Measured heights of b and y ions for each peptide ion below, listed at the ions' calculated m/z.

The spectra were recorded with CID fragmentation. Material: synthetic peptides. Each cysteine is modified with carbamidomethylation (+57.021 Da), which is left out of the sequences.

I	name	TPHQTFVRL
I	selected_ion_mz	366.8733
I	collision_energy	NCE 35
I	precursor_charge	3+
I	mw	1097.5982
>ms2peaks
132.102	0.010 [y1]
144.605	0.001 [y2^2]
194.139	0.014 [y3^2]
199.108	0.036 [b2]
232.616	0.047 [b4^2]
267.674	0.061 [y4^2]
283.140	0.132 [b5^2]
288.203	0.115 [y2]
318.197	0.066 [y5^2]
336.167	0.088 [b3]
356.674	0.043 [b6^2]
382.227	0.038 [y6^2]
387.271	0.727 [y3]
406.208	0.022 [b7^2]
450.756	0.080 [y7^2]
464.225	0.032 [b4]
484.259	0.028 [b8^2]
499.283	1.000 [y8^2]
534.340	0.260 [y4]
565.273	0.073 [b5]
635.388	0.054 [y5]
712.341	0.007 [b6]
763.446	0.018 [y6]
900.505	0.001 [y7]

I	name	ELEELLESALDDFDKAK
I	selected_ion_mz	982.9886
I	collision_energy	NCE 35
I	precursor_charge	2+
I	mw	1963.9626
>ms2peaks
346.245	0.095 [y3]
372.177	0.140 [b3]
461.272	0.065 [y4]
476.243	0.002 [y8^2]
501.219	0.061 [b4]
511.761	0.001 [y9^2]
555.277	0.005 [y10^2]
608.340	0.257 [y5]
614.303	0.182 [b5]
676.341	0.031 [y12^2]
723.367	0.481 [y6]
727.387	0.144 [b6]
732.883	0.100 [y13^2]
797.404	0.228 [y14^2]
838.394	0.551 [y7]
856.430	0.172 [b7]
861.925	0.228 [y15^2]
874.417	0.019 [b15^2]
909.936	0.018 [b16^2]
918.467	0.109 [y16^2]
943.462	0.119 [b8]
951.478	0.620 [y8]
1014.499	0.091 [b9]
1022.515	0.380 [y9]
1109.547	1.000 [y10]
1127.583	0.094 [b10]
1238.590	0.731 [y11]
1242.610	0.065 [b11]
1351.674	0.622 [y12]
1357.637	0.048 [b12]
1464.758	0.149 [y13]
1504.705	0.016 [b13]
1593.801	0.034 [y14]
1619.732	0.067 [b14]
1722.843	0.020 [y15]
1747.827	0.011 [b15]
1818.864	0.075 [b16]
1835.927	0.001 [y16]

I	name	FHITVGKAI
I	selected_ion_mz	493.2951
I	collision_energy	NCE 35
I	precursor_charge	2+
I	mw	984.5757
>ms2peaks
203.139	0.119 [y2]
285.135	0.958 [b2]
328.182	0.004 [b6^2]
331.234	0.040 [y3]
351.231	0.003 [y7^2]
388.255	0.150 [y4]
392.229	0.096 [b7^2]
398.219	0.602 [b3]
419.761	0.286 [y8^2]
427.748	0.814 [b8^2]
487.324	0.059 [y5]
499.266	0.061 [b4]
588.372	0.606 [y6]
598.335	0.156 [b5]
655.356	0.105 [b6]
701.456	1.000 [y7]
783.451	0.214 [b7]
838.515	0.012 [y8]
854.488	0.059 [b8]

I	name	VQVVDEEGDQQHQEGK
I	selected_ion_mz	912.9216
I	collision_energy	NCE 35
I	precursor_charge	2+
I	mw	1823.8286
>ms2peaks
327.203	0.292 [b3]
333.177	0.091 [y3]
426.271	0.099 [b4]
461.235	0.143 [y4]
485.223	0.002 [y8^2]
513.734	0.024 [y9^2]
541.298	0.136 [b5]
578.255	0.015 [y10^2]
598.294	0.405 [y5]
642.776	0.098 [y11^2]
670.341	0.106 [b6]
700.290	0.163 [y12^2]
726.353	0.188 [y6]
746.837	0.012 [b13^2]
749.824	0.373 [y13^2]
799.358	1.000 [y14^2]
799.383	1.000 [b7]
811.358	0.043 [b14^2]
839.869	0.034 [b15^2]
854.411	0.733 [y7]
856.405	0.057 [b8]
863.387	0.032 [y15^2]
969.438	0.175 [y8]
971.432	0.298 [b9]
1026.460	0.928 [y9]
1099.490	0.098 [b10]
1155.503	0.463 [y10]
1227.549	0.118 [b11]
1284.545	0.577 [y11]
1364.608	0.302 [b12]
1399.572	0.725 [y12]
1492.666	0.248 [b13]
1498.641	0.409 [y13]
1597.709	0.193 [y14]
1621.709	0.235 [b14]
1678.730	0.023 [b15]
1725.767	0.002 [y15]

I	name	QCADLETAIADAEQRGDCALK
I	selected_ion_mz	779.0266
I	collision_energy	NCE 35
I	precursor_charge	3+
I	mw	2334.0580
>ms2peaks
246.136	0.003 [y4^2]
260.197	0.008 [y2]
289.096	0.028 [b2]
303.649	0.008 [y5^2]
331.234	0.015 [y3]
332.160	0.006 [y6^2]
360.134	0.015 [b3]
410.211	0.003 [y7^2]
474.240	0.088 [y8^2]
475.161	0.030 [b4]
491.265	0.188 [y4]
538.761	0.025 [y9^2]
574.280	0.295 [y10^2]
588.245	0.040 [b5]
606.292	0.012 [y5]
631.793	0.161 [y11^2]
663.313	0.046 [y6]
667.312	0.421 [y12^2]
717.287	0.039 [b6]
723.854	0.367 [y13^2]
759.372	0.289 [y14^2]
809.896	0.862 [y15^2]
818.335	0.017 [b7]
819.414	0.013 [y7]
836.883	0.018 [b15^2]
865.394	0.141 [b16^2]
874.418	1.000 [y16^2]
889.372	0.019 [b8]
922.908	0.031 [b17^2]
930.960	0.625 [y17^2]
947.473	0.017 [y8]
988.473	0.493 [y18^2]
1002.456	0.017 [b9]
1002.923	0.017 [b18^2]
1023.992	0.734 [y19^2]
1038.442	0.023 [b19^2]
1073.493	0.021 [b10]
1076.515	0.017 [y9]
1094.984	0.077 [b20^2]
1104.007	0.026 [y20^2]
1147.552	0.022 [y10]
1188.520	0.015 [b11]
1262.579	0.007 [y11]
1333.616	0.010 [y12]
1388.600	0.001 [b13]
1516.658	0.003 [b14]

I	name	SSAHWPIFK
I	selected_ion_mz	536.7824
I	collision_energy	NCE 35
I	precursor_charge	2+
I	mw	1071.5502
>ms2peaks
175.071	0.018 [b2]
192.087	0.011 [b4^2]
246.108	0.003 [b3]
285.127	0.006 [b5^2]
294.181	0.314 [y2]
333.653	0.006 [b6^2]
345.702	0.003 [y5^2]
383.167	0.380 [b4]
390.195	0.019 [b7^2]
407.265	0.046 [y3]
414.232	1.000 [y6^2]
449.750	0.671 [y7^2]
463.730	0.026 [b8^2]
493.266	0.190 [y8^2]
504.318	0.705 [y4]
569.247	0.485 [b5]
666.299	0.038 [b6]
690.397	0.822 [y5]
779.383	0.347 [b7]
827.456	0.185 [y6]
898.493	0.110 [y7]
926.452	0.337 [b8]
985.525	0.001 [y8]

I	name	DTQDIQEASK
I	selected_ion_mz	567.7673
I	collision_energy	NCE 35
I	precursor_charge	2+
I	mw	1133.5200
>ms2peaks
217.082	0.086 [b2]
234.145	0.152 [y2]
305.182	0.138 [y3]
338.187	0.005 [y6^2]
345.140	0.053 [b3]
434.225	0.364 [y4]
459.730	1.000 [y8^2]
460.167	1.000 [b4]
510.254	0.122 [y9^2]
562.283	0.084 [y5]
573.251	0.099 [b5]
675.367	0.257 [y6]
701.310	0.126 [b6]
790.394	0.825 [y7]
830.353	0.097 [b7]
901.390	0.213 [b8]
918.453	0.324 [y8]
988.422	0.131 [b9]
1019.500	0.001 [y9]

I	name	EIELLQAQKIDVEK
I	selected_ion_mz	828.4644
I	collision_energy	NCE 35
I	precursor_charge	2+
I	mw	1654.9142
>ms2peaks
243.134	0.077 [b2]
276.155	0.104 [y2]
372.177	0.193 [b3]
375.224	0.349 [y3]
430.248	0.003 [y7^2]
465.766	0.026 [y8^2]
485.261	0.259 [b4]
490.251	0.387 [y4]
527.301	0.017 [b9^2]
529.796	0.035 [y9^2]
586.338	0.117 [y10^2]
598.345	0.200 [b5]
603.335	0.281 [y5]
641.356	0.057 [b11^2]
642.880	0.510 [y11^2]
690.890	0.024 [b12^2]
707.401	0.562 [y12^2]
726.403	0.096 [b6]
731.430	0.371 [y6]
755.412	0.026 [b13^2]
763.943	0.250 [y13^2]
797.440	0.216 [b7]
859.488	0.283 [y7]
925.499	0.121 [b8]
930.525	1.000 [y8]
1053.594	0.053 [b9]
1058.584	0.839 [y9]
1166.678	0.319 [b10]
1171.668	0.586 [y10]
1281.705	0.492 [b11]
1284.752	0.126 [y11]
1380.773	0.270 [b12]
1413.795	0.057 [y12]
1509.816	0.216 [b13]
1526.879	0.003 [y13]

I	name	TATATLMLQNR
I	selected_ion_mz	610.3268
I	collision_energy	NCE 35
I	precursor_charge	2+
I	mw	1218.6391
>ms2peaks
173.092	0.020 [b2]
175.119	0.175 [y1]
274.140	0.127 [b3]
289.162	0.378 [y2]
331.176	0.060 [y5^2]
345.177	0.100 [b4]
417.220	0.740 [y3]
438.242	0.066 [y7^2]
446.225	0.192 [b5]
473.761	0.096 [y8^2]
524.284	0.722 [y9^2]
530.305	0.958 [y4]
559.309	0.415 [b6]
559.803	0.415 [y10^2]
661.345	1.000 [y5]
690.349	0.315 [b7]
774.429	0.399 [y6]
803.433	0.400 [b8]
875.477	0.485 [y7]
931.492	0.422 [b9]
946.514	0.321 [y8]
1045.535	0.458 [b10]
1047.562	0.190 [y9]
1118.599	0.008 [y10]

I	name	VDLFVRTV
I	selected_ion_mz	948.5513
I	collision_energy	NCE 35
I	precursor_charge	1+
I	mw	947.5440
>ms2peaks
328.187	0.010 [b3]
375.235	0.009 [y3]
474.303	0.009 [y4]
475.255	0.025 [b4]
574.324	0.011 [b5]
621.372	0.010 [y5]
730.425	0.072 [b6]
734.456	1.000 [y6]
831.472	0.025 [b7]
849.483	0.129 [y7]

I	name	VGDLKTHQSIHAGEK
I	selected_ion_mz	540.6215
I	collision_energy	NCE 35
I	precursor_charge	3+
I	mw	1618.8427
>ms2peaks
157.097	0.012 [b2]
167.092	0.021 [y3^2]
257.155	0.004 [b5^2]
271.140	0.016 [y5^2]
272.124	0.126 [b3]
276.155	0.017 [y2]
333.177	0.058 [y3]
371.198	0.036 [y7^2]
376.208	0.040 [b7^2]
385.208	0.052 [b4]
404.214	0.093 [y4]
435.227	0.092 [y8^2]
440.238	0.341 [b8^2]
483.754	0.144 [b9^2]
503.757	0.129 [y9^2]
513.303	0.184 [b5]
541.273	0.002 [y5]
554.281	0.137 [y10^2]
608.825	0.140 [b11^2]
614.351	0.033 [b6]
618.328	0.270 [y11^2]
644.344	0.070 [b12^2]
654.357	0.125 [y6]
672.855	0.305 [b13^2]
674.870	0.449 [y12^2]
732.384	0.424 [y13^2]
737.376	0.479 [b14^2]
741.389	0.342 [y7]
751.410	0.293 [b7]
760.894	1.000 [y14^2]
869.448	0.056 [y8]
879.468	0.081 [b8]
966.500	0.008 [b9]
1006.506	0.015 [y9]
1079.584	0.011 [b10]
1107.554	0.022 [y10]

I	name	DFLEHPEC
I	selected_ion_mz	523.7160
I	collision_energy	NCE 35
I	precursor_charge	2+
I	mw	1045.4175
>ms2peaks
179.048	0.062 [y1]
263.103	0.433 [b2]
271.605	0.001 [y4^2]
308.091	0.007 [y2]
321.648	0.001 [b5^2]
336.126	0.001 [y5^2]
370.174	0.001 [b6^2]
376.187	0.162 [b3]
392.668	0.068 [y6^2]
405.144	0.162 [y3]
434.695	0.007 [b7^2]
466.203	0.038 [y7^2]
505.229	0.136 [b4]
542.203	0.181 [y4]
642.288	0.122 [b5]
671.245	0.547 [y5]
739.341	0.008 [b6]
784.329	1.000 [y6]
868.384	0.151 [b7]
931.398	0.001 [y7]

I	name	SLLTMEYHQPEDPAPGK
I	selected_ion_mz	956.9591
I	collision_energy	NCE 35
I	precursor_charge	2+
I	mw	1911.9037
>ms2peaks
301.187	0.323 [y3]
314.207	0.009 [b3]
372.224	0.018 [y4]
405.703	0.006 [y8^2]
415.255	0.023 [b4]
469.277	0.747 [y5]
488.234	0.005 [b8^2]
538.262	0.017 [y10^2]
546.296	0.012 [b5]
552.263	0.005 [b9^2]
584.304	0.064 [y6]
600.790	0.003 [b10^2]
619.794	0.018 [y11^2]
665.311	0.008 [b11^2]
675.338	0.026 [b6]
684.315	0.015 [y12^2]
713.346	0.025 [y7]
722.824	0.012 [b12^2]
749.835	0.049 [y13^2]
771.351	0.024 [b13^2]
800.359	0.142 [y14^2]
810.399	0.628 [y8]
838.401	0.024 [b7]
855.396	0.008 [b15^2]
856.901	0.072 [y15^2]
883.906	0.063 [b16^2]
913.443	0.047 [y16^2]
938.458	0.072 [y9]
975.460	0.127 [b8]
1075.517	0.216 [y10]
1103.519	0.591 [b9]
1200.572	0.015 [b10]
1238.580	0.128 [y11]
1329.614	0.094 [b11]
1367.623	0.062 [y12]
1444.641	1.000 [b12]
1498.663	0.028 [y13]
1541.694	0.009 [b13]
1599.711	0.019 [y14]
1612.731	0.259 [b14]
1709.784	0.001 [b15]
1712.795	0.002 [y15]
1766.805	0.074 [b16]

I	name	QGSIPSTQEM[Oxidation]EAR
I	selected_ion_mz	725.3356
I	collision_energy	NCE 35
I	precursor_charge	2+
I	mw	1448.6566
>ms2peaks
246.156	0.015 [y2]
273.119	0.027 [b3]
375.199	0.013 [y3]
386.203	0.077 [b4]
390.171	0.001 [y6^2]
483.256	0.005 [b5]
484.211	0.002 [y8^2]
522.234	0.024 [y4]
532.737	0.710 [y9^2]
570.288	0.006 [b6]
589.280	0.050 [y10^2]
632.796	0.010 [y11^2]
651.277	0.044 [y5]
661.306	0.010 [y12^2]
671.336	0.013 [b7]
779.335	0.047 [y6]
799.394	0.005 [b8]
880.383	0.056 [y7]
928.437	0.003 [b9]
967.415	0.051 [y8]
1064.468	1.000 [y9]
1075.472	0.004 [b10]
1177.552	0.029 [y10]
1204.515	0.011 [b11]
1264.584	0.012 [y11]
1275.552	0.006 [b12]
1321.605	0.003 [y12]